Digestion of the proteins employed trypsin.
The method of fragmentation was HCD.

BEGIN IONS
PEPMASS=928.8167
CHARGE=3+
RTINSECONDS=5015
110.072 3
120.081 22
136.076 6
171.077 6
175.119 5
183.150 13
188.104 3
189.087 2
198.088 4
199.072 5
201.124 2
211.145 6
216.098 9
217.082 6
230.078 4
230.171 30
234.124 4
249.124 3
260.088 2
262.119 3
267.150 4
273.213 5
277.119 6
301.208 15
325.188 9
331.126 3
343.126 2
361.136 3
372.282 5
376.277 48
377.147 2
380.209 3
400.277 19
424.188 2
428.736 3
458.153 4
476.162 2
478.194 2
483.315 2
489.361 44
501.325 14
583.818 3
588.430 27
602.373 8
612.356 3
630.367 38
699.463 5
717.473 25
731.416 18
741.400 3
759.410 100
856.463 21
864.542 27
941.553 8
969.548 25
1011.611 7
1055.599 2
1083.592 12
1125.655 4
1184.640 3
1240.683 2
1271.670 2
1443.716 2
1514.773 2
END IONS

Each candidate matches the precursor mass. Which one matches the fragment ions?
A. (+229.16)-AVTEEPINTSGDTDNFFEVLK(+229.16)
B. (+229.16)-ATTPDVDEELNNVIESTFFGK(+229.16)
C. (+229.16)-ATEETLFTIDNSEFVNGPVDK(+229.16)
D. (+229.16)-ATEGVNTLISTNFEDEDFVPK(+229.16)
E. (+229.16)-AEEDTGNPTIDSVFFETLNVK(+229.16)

The answer is A. Matching the b and y ions to the spectrum gives 19 for A, 2 for B, 2 for C, 2 for D and 2 for E.

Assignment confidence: 99%
Explained peaks: 120.081 [F immonium]; 171.077 [internal-TS-H2O]; 183.150 [internal-PI-CO]; 188.104 [internal-NT-CO]; 189.087 [internal-TS]; 198.088 [internal-NT-H2O]; 199.072 [internal-DT-H2O]; 201.124 [internal-VT]; 211.145 [internal-PI]; 216.098 [internal-NT]; 217.082 [internal-DT]; 230.078 [internal-DN]; 230.171 [whole tag]; 234.124 [internal-NF-CO]; 249.124 [internal-FE-CO]; 260.088 [internal-SGD]; 262.119 [internal-NF]; 273.213 [a1]; 277.119 [internal-FE]; 301.208 [b1]; 325.188 [internal-PIN]; 331.126 [internal-TDN]; 361.136 [internal-TSGD]; 372.282 [a2]; 376.277 [y1]; 377.147 [internal-DNF]; 400.277 [b2]; 424.188 [internal-FFE]; 478.194 [internal-TDNF]; 483.315 [b3-H2O]; 489.361 [y2]; 501.325 [b3]; 588.430 [y3]; 602.373 [a4]; 612.356 [b4-H2O]; 630.367 [b4]; 699.463 [y4-H2O]; 717.473 [y4]; 731.416 [a5]; 741.400 [b5-H2O]; 759.410 [b5]; 856.463 [b6]; 864.542 [y5]; 941.553 [a7]; 969.548 [b7]; 1011.611 [y6]; 1055.599 [a8]; 1083.592 [b8]; 1125.655 [y7]; 1184.640 [b9]; 1240.683 [y8]; 1271.670 [b10]; 1443.716 [b12]